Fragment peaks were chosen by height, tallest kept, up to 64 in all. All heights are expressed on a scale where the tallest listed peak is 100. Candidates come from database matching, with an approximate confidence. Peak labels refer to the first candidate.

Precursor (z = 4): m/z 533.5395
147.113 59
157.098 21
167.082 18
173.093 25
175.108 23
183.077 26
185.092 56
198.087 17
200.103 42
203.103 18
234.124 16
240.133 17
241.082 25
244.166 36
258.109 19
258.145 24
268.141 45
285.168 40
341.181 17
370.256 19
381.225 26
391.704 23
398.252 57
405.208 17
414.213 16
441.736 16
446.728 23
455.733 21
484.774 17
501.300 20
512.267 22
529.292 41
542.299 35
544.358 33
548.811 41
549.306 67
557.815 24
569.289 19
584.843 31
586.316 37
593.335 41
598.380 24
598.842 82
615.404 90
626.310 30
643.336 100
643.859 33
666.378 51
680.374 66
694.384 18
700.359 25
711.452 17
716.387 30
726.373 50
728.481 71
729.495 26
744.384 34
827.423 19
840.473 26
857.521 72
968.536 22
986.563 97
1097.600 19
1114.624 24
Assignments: 643.336 b6, 986.563 y8, 857.521 y7, 728.481 y6, 549.306 y9-NH3²⁺, 147.113 y1, 398.252 b3, 185.092 int. TT-H2O, 726.373 b7-H2O, 268.141 b2-NH3, 200.103 int. AQ, 548.811 y9-H2O²⁺, 593.335 y10²⁺, 529.292 b4, 285.168 b2, 586.316 b5, 744.384 b7, 643.859 y11²⁺, 544.358 y4, 716.387 a7, 626.310 b6-NH3, 381.225 b3-NH3, 173.093 int. TA, 1114.624 y9, 557.815 y9²⁺, 258.145 y2-NH3, 175.108 int. TT-CO, 512.267 b4-NH3, 501.300 a4, 370.256 a3, 569.289 b5-NH3, 1097.600 y9-NH3, 258.109 int. QE, 827.423 b8-H2O, 694.384 y12²⁺, 203.103 int. TT, 711.452 y6-NH3, 414.213 b8-H2O²⁺
Proposed sequence: QRLMGGTTTAQEEIARLQK, 0.95
Monoisotopic mass: 2130.1215 Da | Taxon: Nitrospira moscoviensis | Neutral mass: 2130.129 Da | Order taken from the database: Q1-R2, I14-A15, R16-Q18

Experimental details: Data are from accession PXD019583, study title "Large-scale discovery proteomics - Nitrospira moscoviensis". The sample was sourced from Nitrospira moscoviensis. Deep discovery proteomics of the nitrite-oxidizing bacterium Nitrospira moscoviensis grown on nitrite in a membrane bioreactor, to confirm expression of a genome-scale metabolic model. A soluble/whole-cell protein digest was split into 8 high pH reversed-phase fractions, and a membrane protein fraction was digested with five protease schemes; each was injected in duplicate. Conditions of this sample: strain: M-1; genome: NZ_CP011801.1; material: cells; medium: NOB mineral salts medium with nitrite; setting: membrane bioreactor, steady state; extract: membrane protein fraction (DDM solubilised). The peptides result from digestion with trypsin. Instrument used: Q Exactive.